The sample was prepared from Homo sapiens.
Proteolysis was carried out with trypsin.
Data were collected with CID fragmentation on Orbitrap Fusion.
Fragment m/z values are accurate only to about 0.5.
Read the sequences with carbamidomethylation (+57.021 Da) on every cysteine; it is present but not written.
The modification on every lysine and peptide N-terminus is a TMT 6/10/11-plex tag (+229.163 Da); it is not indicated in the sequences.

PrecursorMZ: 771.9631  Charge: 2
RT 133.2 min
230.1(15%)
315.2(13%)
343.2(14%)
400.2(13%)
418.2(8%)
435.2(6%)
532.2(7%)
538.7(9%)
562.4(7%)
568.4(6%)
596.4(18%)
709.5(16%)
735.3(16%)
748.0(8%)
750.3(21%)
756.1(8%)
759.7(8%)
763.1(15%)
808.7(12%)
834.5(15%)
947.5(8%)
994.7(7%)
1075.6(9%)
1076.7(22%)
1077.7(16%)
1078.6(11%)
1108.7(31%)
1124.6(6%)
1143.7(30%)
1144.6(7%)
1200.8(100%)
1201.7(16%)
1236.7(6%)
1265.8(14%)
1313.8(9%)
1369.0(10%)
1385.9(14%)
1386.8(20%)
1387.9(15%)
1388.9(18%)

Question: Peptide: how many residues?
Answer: The peptide is 12 residues long.

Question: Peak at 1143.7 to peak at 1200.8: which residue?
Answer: With a residue mass of 57.0, glycine (G) matches the gap of 57.1.

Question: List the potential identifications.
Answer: IGPVLVSVNPYR
Certainty: 99%

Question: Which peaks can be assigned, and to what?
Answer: 435.2: y3, 735.3: y6, 834.5: y7, 947.5: y8, 1143.7: y10, 1200.8: y11, 343.2: b1, 400.2: b2, 596.4: b4, 709.5: b5, 808.7: b6, 994.7: b8, 1108.7: b9, 1369.0: b11, 532.2: y4-NH3, 315.2: a1, 568.4: a4, 763.1: precursor-H2O++, 1144.6: y10 isotope, 1201.7: y11 isotope

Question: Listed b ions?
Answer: b1, b2, b4, b5, b6, b8, b9 and b11.

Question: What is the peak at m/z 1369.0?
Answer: m/z 1369.0 is assigned as b11, that is, the first 11 residues (IGPVLVSVNPY), charge 1+.